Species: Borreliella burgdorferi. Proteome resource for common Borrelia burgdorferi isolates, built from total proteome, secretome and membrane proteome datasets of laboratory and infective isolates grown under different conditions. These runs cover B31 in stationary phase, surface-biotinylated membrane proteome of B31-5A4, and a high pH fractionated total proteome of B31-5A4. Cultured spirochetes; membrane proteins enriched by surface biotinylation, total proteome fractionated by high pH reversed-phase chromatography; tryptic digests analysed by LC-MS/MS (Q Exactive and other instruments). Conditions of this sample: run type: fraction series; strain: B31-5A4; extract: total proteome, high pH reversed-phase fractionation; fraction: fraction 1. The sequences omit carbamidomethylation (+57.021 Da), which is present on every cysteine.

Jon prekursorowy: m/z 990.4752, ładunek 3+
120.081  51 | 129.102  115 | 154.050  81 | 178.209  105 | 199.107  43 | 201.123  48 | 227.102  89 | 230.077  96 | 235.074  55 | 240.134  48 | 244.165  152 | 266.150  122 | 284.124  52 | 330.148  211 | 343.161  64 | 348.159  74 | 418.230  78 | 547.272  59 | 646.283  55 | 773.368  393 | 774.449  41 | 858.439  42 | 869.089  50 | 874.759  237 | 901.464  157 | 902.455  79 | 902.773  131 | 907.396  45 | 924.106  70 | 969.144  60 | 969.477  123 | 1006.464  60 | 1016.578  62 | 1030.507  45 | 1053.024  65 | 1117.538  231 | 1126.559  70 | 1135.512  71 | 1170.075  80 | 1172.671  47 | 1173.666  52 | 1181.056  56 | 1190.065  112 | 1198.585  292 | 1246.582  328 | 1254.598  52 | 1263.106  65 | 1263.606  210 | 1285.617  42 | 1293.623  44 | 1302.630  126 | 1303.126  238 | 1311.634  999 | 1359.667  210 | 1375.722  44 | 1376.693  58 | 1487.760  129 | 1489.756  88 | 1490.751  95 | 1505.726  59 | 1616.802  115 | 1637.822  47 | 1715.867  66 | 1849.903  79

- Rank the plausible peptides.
  #1 ISM[Oxidation]PEGSFQNFVEKIESEKPEESSPK: 99%

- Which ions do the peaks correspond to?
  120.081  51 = Imm-F | 129.102  115 = y1-H2O | 154.050  81 = none | 178.209  105 = none | 199.107  43 = int(PE-CO) | 201.123  48 = b2 | 227.102  89 = int(PE) | 230.077  96 = none | 235.074  55 = int(SM[Oxidation]) | 240.134  48 = none | 244.165  152 = y2 | 266.150  122 = none | 284.124  52 = int(PEG) | 330.148  211 = b3-H2O | 343.161  64 = none | 348.159  74 = b3 | 418.230  78 = y4 | 547.272  59 = y5 | 646.283  55 = int(PEGSFQ) | 773.368  393 = y7 | 774.449  41 = none | 858.439  42 = y15 2+ | 869.089  50 = none | 874.759  237 = y23 3+ | 901.464  157 = y8 | 902.455  79 = y8 iso1 | 902.773  131 = none | 907.396  45 = none | 924.106  70 = none | 969.144  60 = parent-CH4SO 3+ | 969.477  123 = parent-CH4SO 3+ iso1 | 1006.464  60 = none | 1016.578  62 = none | 1030.507  45 = y9 | 1053.024  65 = y18 2+ | 1117.538  231 = y10 | 1126.559  70 = y19 2+ | 1135.512  71 = none | 1170.075  80 = y20 2+ | 1172.671  47 = none | 1173.666  52 = none | 1181.056  56 = none | 1190.065  112 = y21-NH3 2+ | 1198.585  292 = y21 2+ | 1246.582  328 = y11 | 1254.598  52 = y22-NH3 2+ | 1263.106  65 = y22 2+ | 1263.606  210 = none | 1285.617  42 = none | 1293.623  44 = none | 1302.630  126 = y23-H2O 2+ | 1303.126  238 = y23-NH3 2+ | 1311.634  999 = y23 2+ | 1359.667  210 = y12 | 1375.722  44 = none | 1376.693  58 = none | 1487.760  129 = y13 | 1489.756  88 = none | 1490.751  95 = none | 1505.726  59 = none | 1616.802  115 = y14 | 1637.822  47 = none | 1715.867  66 = y15 | 1849.903  79 = none